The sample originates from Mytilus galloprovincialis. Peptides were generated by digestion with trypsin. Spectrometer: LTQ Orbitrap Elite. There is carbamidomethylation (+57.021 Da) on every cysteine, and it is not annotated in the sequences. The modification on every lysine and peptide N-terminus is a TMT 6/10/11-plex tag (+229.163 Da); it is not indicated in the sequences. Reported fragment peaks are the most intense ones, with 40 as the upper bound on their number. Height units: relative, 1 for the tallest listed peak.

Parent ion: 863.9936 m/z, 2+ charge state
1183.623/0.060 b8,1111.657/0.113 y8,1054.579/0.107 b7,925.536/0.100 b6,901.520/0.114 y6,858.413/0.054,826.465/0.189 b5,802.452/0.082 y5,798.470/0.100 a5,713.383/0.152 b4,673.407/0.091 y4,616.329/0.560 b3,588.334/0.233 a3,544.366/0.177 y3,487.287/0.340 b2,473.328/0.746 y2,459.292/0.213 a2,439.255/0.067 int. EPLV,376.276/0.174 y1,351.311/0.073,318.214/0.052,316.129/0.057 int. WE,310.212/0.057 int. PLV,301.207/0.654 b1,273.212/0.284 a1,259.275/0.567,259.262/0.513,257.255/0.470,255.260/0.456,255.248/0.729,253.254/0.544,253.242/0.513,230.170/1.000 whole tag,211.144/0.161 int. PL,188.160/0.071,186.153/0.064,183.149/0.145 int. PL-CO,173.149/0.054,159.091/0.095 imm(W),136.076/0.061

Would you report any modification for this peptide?
No reportable modification.

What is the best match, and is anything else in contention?
1. AWEPLVEEAPK (99%)

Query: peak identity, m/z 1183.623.
Ion: b8. m/z: 1183.623. Corresponds to the first 8 residues (AWEPLVEE), charge 1+.

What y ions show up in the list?
y1, y2, y3, y4, y5, y6 and y8.

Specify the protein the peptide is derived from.
NADH dehydrogenase (Ubiquinone) 1 alpha subcomplex subunit 5 (MGAL_10B064617, A0A8B6FVU5), residues 112 to 122.